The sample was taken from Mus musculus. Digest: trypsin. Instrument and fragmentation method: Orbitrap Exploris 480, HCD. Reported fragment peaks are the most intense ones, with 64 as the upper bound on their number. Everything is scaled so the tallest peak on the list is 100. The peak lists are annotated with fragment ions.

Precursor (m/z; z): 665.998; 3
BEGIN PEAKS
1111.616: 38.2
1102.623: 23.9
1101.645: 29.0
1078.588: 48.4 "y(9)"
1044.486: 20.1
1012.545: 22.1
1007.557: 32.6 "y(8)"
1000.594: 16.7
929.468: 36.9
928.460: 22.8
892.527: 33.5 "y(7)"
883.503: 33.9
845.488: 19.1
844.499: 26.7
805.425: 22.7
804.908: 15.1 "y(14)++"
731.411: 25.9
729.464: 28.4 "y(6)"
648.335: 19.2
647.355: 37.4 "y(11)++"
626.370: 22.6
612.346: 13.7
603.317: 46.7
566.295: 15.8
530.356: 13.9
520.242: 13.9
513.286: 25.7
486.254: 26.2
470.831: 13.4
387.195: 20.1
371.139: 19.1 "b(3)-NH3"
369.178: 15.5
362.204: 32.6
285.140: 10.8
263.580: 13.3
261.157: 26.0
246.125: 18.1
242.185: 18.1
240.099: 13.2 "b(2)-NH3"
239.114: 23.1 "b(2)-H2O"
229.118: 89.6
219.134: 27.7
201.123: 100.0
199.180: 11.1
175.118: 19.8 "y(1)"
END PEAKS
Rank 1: QQMAEDSKADYSLILQR (fairly high, 90%)
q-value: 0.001
Protein match: Formin-binding protein 1 (Fnbp1, Q80TY0)
Residues whose order the peaks leave open: Q1-M3, A4-D6, S7-K8, S12-Q16